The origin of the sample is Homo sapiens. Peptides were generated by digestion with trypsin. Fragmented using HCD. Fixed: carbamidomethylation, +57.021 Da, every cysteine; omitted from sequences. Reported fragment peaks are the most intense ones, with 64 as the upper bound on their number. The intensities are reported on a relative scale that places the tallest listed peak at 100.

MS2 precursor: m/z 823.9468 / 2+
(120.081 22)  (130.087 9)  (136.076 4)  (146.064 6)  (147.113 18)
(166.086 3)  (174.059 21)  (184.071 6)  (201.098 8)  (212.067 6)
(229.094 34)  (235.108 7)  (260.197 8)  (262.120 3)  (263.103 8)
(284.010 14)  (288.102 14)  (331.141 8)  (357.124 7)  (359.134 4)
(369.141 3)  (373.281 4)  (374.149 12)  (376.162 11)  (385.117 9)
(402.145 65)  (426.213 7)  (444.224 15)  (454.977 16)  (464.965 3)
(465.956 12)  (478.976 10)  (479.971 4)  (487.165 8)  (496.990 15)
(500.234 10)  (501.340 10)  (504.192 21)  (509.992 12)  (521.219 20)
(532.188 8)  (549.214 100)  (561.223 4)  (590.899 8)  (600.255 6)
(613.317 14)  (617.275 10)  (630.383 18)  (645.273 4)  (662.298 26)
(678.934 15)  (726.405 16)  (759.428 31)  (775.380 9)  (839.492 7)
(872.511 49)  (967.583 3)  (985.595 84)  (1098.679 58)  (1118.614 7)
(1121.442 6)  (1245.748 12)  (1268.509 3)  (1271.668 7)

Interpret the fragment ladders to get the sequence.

Precursor record: m/z 823.9468 | charge 2+ | neutral mass 1645.879 Da.

y-ion series, C-terminus onward, starting at 19.018 (water plus a proton):
y1 147.113: +128.095 = K
y2 260.197: +113.084 = L/I
y3 373.281: +113.084 = L/I
y4 501.340: +128.059 = Q
y5 630.383: +129.043 = E
y6 759.428: +129.045 = E
y7 872.511: +113.083 = L/I
y8 985.595: +113.084 = L/I
y9 1098.679: +113.084 = L/I
y10 1245.748: +147.069 = F
Final y -> MH+: 401.14 = a gap, not read here

From a start of one proton (1.007), the b ions read from the N-terminal end:
b1 174.059: +173.052 = M with the terminal +42.01
b2 288.102: +114.043 = N
b3 402.145: +114.043 = N
b4 549.214: +147.069 = F
b5 662.298: +113.084 = L/I
b6 775.380: +113.082 = L/I

Peptide matched to the spectrum: [Acetyl]-MNNFILLEEQLIK, computed mass 1645.875 Da. The steps do not tell L from I, so the letters chosen there are not shown by the ladders.

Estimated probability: 0.99
Peak labels:
* 147.113 = y1
* 260.197 = y2
* 373.281 = y3
* 501.340 = y4
* 630.383 = y5
* 759.428 = y6
* 872.511 = y7
* 985.595 = y8
* 1098.679 = y9
* 1245.748 = y10
* 174.059 = b1
* 288.102 = b2
* 402.145 = b3
* 549.214 = b4
* 662.298 = b5
* 775.380 = b6
* 130.087 = y1-NH3
* 967.583 = y8-H2O
* 385.117 = b3-NH3
* 532.188 = b4-NH3
* 645.273 = b5-NH3
* 146.064 = a1
* 374.149 = a3
* 521.219 = a4
* 201.098 = int NN-CO
* 229.094 = int NN
* 262.120 = int NF
* 376.162 = int NNF
* 500.234 = int LEEQ
* 120.081 = imm(F)